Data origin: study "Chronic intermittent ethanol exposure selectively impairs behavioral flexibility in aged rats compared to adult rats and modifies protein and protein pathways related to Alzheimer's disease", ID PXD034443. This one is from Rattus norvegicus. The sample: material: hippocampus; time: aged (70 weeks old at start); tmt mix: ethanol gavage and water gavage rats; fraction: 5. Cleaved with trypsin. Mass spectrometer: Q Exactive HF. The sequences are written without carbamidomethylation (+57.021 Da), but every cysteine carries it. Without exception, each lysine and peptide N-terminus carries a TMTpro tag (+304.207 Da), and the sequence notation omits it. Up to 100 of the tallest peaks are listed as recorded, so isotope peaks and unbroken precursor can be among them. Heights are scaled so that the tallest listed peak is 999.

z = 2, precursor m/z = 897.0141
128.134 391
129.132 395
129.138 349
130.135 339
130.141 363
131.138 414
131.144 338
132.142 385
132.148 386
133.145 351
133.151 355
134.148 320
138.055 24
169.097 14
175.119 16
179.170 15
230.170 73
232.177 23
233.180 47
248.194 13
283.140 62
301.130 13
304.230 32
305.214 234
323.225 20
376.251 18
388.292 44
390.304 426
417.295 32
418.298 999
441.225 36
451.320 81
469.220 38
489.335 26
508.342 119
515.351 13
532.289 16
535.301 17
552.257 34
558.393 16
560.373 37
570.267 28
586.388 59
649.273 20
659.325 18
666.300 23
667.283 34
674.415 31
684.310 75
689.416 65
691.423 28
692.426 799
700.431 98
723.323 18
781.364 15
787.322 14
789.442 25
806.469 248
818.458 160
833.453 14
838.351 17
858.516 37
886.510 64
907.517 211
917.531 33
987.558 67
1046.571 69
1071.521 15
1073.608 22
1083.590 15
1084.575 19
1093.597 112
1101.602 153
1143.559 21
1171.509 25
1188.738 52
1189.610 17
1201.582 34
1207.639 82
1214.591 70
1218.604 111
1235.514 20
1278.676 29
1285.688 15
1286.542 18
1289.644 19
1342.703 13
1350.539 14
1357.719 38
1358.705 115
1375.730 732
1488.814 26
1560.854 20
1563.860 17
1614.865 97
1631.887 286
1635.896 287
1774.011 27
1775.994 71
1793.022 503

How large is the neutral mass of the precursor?
Applying (m/z − 1.00728) × 2 yields 1792.014 Da.

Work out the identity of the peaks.
y1 +K = 451.320, y2 +G = 508.342, y4 +PS = 692.426, y5 +N = 806.469, y6 +T = 907.517, y7 +W = 1093.597, y8 +N = 1207.639, y9 +A = 1278.676, y10 +P = 1375.730, b1 +I = 418.298, b2 +P = 515.351, b3 +A = 586.388, b4 +N = 700.431, b5 +W = 886.510, b6 +T = 987.558, b7 +N = 1101.602, b9 +PS = 1285.688, b10 +G = 1342.703, y4-H2O = 674.415, y5-NH3 = 789.442, y10-H2O = 1357.719, y10-NH3 = 1358.705, b7-H2O = 1083.590, b7-NH3 = 1084.575, a1 = 390.304, a3 = 558.393, a5 = 858.516, a7 = 1073.608, parent = 1793.022, int. PA = 169.097, int. PAN = 283.140, int. NW = 301.130, int. PANW = 469.220, int. PANWT = 570.267, int. PANWTN = 684.310, intact tag = 305.214, reporter = 128.134, reporter = 129.132, reporter = 129.138, reporter = 130.135, reporter = 130.141, reporter = 131.138, reporter = 131.144, reporter = 132.142, reporter = 132.148, reporter = 133.145, reporter = 133.151, reporter = 134.148

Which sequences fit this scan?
{"IPANWTNPSGK": "high"}